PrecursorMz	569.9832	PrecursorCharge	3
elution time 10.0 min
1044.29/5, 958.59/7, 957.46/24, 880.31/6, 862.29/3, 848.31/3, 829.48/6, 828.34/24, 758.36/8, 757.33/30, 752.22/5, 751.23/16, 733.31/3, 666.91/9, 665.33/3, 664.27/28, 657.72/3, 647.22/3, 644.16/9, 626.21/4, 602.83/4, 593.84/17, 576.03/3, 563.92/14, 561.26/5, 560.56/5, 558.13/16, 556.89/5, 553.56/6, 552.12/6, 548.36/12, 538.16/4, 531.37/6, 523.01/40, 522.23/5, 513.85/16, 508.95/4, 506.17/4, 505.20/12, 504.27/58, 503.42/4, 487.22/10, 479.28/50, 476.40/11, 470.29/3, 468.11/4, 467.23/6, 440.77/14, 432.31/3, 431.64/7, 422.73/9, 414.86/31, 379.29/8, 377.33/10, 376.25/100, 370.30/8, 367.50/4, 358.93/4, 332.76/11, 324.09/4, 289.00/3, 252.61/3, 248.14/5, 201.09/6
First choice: [TMT6plex]-AELTIAESC[Carbamidomethyl]QK[TMT6plex]
Confidence: 99%
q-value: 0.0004
Source protein: Transmembrane protein 132E (TMEM132E, Q6IEE7)
Location: 785-795
Organism: Homo sapiens
Order not shown by the fragments: A1-T4
Fragment annotation:
1044.29/5 "?", 958.59/7 "b7 M+1", 957.46/24 "b7", 880.31/6 "y5", 862.29/3 "?", 848.31/3 "?", 829.48/6 "b6 M+1", 828.34/24 "b6", 758.36/8 "b5 M+1", 757.33/30 "b5", 752.22/5 "y4 M+1", 751.23/16 "y4", 733.31/3 "y4-H2O", 666.91/9 "b10++", 665.33/3 "y3 M+1", 664.27/28 "y3", 657.72/3 "?", 647.22/3 "y3-NH3", 644.16/9 "b4", 626.21/4 "?", 602.83/4 "b9++", 593.84/17 "b9-H2O++", 576.03/3 "?", 563.92/14 "precursor-H2O+++", 561.26/5 "?", 560.56/5 "?", 558.13/16 "?", 556.89/5 "?", 553.56/6 "?", 552.12/6 "?", 548.36/12 "?", 538.16/4 "?", 531.37/6 "?", 523.01/40 "b8++", 522.23/5 "?", 513.85/16 "b8-H2O++", 508.95/4 "?", 506.17/4 "?", 505.20/12 "y2 M+1", 504.27/58 "y2", 503.42/4 "?", 487.22/10 "y2-NH3", 479.28/50 "b7++", 476.40/11 "y6++", 470.29/3 "?", 468.11/4 "?", 467.23/6 "?", 440.77/14 "y5++", 432.31/3 "?", 431.64/7 "?", 422.73/9 "?", 414.86/31 "b6++", 379.29/8 "b5++", 377.33/10 "y1 M+1", 376.25/100 "y1", 370.30/8 "?", 367.50/4 "?", 358.93/4 "?", 332.76/11 "y3++", 324.09/4 "?", 289.00/3 "?", 252.61/3 "?", 248.14/5 "?", 201.09/6 "?"

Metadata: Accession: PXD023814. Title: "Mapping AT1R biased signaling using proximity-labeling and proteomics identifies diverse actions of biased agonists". Sample organism: Homo sapiens. Recorded for this sample: material: cells (streptavidin-enriched proximity-labeled proteins); genotype: doxycycline-inducible AT1R-APEX overexpression; extract: biotin-streptavidin enrichment; method: TMT multiplexed labeling, Orbitrap. The peptides come from proteins digested with trypsin. Fragmentation: CID. The fragment scans are low resolution (about ±0.5 m/z).